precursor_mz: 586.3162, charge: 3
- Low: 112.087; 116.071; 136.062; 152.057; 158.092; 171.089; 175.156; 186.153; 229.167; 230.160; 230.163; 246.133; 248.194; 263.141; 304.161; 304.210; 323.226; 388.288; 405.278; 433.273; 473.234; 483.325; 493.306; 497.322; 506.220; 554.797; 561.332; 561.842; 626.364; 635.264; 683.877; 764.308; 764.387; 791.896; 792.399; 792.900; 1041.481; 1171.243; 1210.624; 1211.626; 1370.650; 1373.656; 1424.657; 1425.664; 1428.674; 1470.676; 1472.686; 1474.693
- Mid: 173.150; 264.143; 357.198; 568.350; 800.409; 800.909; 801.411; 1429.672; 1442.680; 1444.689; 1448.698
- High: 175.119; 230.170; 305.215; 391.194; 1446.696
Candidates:
1. (tmtpro)-QQK(tmtpro)EEDSER (99%)
Molecular formula: C60[13C]14H123N17[15N]4O27
Monoisotopic mass: 1755.9248 Da
Precursor mass error: +1.1 ppm
Intensity explained: 36%
Bond coverage: 8 of 8
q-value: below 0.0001
Interpreted peaks:
112.09: imm R-NH3
158.09: y1-NH3
175.12: y1
304.16: y2
305.22: intact tag
391.19: y3
405.28: a1
433.27: b1
497.32: b3(2+)
506.22: y4
561.33: b2
561.84: b4(2+)
626.36: b5(2+)
635.26: y5
683.88: b6(2+)
764.31: y6

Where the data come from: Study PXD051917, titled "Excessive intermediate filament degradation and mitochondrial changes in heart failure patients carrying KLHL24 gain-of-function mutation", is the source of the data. Sample: Homo sapiens. Proteolysis was carried out with trypsin. Fragment spectra were generated by HCD and measured on Orbitrap Exploris 480.